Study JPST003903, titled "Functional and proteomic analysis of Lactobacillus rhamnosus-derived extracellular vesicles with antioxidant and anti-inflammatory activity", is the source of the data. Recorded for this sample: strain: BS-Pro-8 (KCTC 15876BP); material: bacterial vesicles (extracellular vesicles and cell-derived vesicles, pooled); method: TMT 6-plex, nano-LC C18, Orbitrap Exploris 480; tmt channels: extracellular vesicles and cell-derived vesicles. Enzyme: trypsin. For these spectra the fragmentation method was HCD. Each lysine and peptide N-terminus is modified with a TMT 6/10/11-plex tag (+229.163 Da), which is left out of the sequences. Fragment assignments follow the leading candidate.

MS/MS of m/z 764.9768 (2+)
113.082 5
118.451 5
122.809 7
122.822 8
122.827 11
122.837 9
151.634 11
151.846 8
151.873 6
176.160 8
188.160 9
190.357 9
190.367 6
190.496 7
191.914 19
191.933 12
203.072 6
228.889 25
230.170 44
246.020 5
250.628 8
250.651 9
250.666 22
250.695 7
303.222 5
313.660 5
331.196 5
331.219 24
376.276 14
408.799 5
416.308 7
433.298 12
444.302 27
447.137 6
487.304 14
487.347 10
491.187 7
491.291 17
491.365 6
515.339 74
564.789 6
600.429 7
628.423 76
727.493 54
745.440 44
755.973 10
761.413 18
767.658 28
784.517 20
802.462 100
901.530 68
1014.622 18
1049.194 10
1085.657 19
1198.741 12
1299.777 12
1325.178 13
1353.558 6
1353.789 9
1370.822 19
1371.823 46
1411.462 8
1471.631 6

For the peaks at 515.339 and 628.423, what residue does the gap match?
The gap amounts to 113.084; the matching residue is leucine or isoleucine (L/I) at residue mass 113.084.

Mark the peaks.
376.28  y(1)+
433.30  y(2)+
745.44  y(6)+
802.46  y(7)+
901.53  y(8)+
1014.62  y(9)+
1085.66  y(10)+
1198.74  y(11)+
331.22  b(1)+
444.30  b(2)+
515.34  b(3)+
628.42  b(4)+
727.49  b(5)+
784.52  b(6)+
487.30  y(3)-NH3+
303.22  a(1)+
416.31  a(2)+
487.35  a(3)+
600.43  a(4)+
755.97  p-H2O++
230.17  cleaved tag

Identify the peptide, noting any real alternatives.
TLAIVGPSGAGK
Certainty: secure, 99%

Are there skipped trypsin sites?
The peptide contains none.

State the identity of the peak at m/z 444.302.
m/z 444.302 corresponds to b(2)+, i.e. the first 2 residues (TL), charge 1+.

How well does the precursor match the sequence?
The error is 0.0 ppm relative to the theoretical m/z of 764.9768.

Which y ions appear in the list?
y1, y2, y6, y7, y8, y9, y10 and y11.